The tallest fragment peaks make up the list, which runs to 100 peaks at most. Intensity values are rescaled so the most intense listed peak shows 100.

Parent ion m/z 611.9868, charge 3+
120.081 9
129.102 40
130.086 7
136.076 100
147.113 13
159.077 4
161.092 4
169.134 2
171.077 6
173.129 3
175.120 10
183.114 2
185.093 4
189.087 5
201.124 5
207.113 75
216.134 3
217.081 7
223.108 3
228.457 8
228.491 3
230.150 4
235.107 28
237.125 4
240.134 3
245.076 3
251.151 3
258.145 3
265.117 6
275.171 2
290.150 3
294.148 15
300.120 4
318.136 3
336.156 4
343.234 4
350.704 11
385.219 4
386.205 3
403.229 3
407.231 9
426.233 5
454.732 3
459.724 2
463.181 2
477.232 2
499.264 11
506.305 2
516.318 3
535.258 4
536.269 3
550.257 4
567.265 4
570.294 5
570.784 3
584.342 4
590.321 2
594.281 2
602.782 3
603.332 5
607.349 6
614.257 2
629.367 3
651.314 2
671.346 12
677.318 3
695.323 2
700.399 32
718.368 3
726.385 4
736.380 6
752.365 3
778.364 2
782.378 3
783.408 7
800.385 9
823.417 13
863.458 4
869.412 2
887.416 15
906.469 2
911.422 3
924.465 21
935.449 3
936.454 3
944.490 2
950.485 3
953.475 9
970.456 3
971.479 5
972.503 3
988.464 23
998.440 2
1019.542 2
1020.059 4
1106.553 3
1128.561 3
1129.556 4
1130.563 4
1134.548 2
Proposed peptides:
  RVENINGTSYPSLQQK, 0.99
Molecular formula: C78H128N24O27; Calculated monoisotopic mass: 1832.9381 Da; Mass error: +0.3 ppm; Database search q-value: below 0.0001; Protein's organism: Homo sapiens; Order taken from the database: R1-E3, I5-N6, P11-S12
Annotation: 120.081 [b2-NH3++], 129.102 [y1-H2O], 130.086 [y1-NH3], 136.076 [Y immonium], 147.113 [y1], 258.145 [y2-NH3], 275.171 [y2], 350.704 [y6++], 385.219 [b3], 386.205 [y3-NH3], 403.229 [y3], 426.233 [int PSLQ], 499.264 [b4], 516.318 [y4], 651.314 [b12-NH3++], 700.399 [y6], 726.385 [b6], 783.408 [b7], 863.458 [y7], 950.485 [y8], 953.475 [b9-H2O], 971.479 [b9], 1106.553 [a10], 1134.548 [b10]
Further peaks fit a co-eluting peptide: AYTSETYLM(+15.99)K/2 at m/z 611.79, with 235.107 [b2], 294.148 [y2], 336.156 [b3], 407.231 [y3], 570.294 [y4], 671.346 [y5], 800.385 [y6], 887.416 [y7], 988.464 [y8]

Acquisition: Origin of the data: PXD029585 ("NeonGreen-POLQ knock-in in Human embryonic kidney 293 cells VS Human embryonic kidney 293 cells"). The biological source of the sample is Homo sapiens. Recorded for this sample: strain: HEK-293T; material: nuclear extract; extract: mNeonGreen-Trap immunoprecipitation. Enzyme used for proteolysis: trypsin. Precursors were fragmented using HCD; instrument: Orbitrap Exploris 480.